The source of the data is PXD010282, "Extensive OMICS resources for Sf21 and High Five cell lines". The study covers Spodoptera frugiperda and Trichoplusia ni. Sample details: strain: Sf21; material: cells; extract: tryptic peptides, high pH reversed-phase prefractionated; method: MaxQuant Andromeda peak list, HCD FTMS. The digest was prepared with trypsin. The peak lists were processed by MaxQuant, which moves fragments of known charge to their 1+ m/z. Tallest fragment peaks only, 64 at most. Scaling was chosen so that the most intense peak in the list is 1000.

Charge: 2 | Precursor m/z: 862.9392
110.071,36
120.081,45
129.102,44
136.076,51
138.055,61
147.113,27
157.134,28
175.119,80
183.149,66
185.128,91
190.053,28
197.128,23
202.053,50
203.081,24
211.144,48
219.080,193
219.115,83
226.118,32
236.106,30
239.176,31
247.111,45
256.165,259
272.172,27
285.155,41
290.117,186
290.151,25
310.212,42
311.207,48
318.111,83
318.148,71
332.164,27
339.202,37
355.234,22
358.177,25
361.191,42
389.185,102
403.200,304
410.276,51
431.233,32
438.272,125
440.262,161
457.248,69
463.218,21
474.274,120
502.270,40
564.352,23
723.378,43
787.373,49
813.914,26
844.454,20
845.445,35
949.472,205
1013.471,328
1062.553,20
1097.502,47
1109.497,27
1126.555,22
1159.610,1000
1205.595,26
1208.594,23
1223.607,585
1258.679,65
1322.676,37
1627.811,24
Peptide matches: {"LAAM[Oxidation]VPLPEAM[Oxidation]EPAPR": "confident, 99%"}
Modified residues: oxidation on M4 and oxidation on M11; Formula: C75H125N19O23S2; Theoretical neutral mass: 1723.8637 Da; Matched intensity: 73%; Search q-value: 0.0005; Observed mass: 1723.864 Da; Residues whose order the peaks leave open: L1-A2, P8-E9, A10-E12, P13-A14
Ion assignments:
mz,ion
157.134,a2
175.119,y1
185.128,b2
256.165,b3
272.172,y2
290.117,internal AAM[Oxidation]
310.212,internal VPL
318.148,internal AM[Oxidation]V
339.202,b4-CH4SO
389.185,internal AAM[Oxidation]V
403.200,b4
438.272,b5-CH4SO
440.262,y4
457.248,internal M[Oxidation]VPL
474.274,a5
502.270,b5
723.378,y7-CH4SO
787.373,y7
949.472,y9-CH4SO
1013.471,y9
1062.553,y10-CH4SO
1126.555,y10
1159.610,y11-CH4SO
1205.595,y11-H2O
1223.607,y11
1258.679,y12-CH4SO
1322.676,y12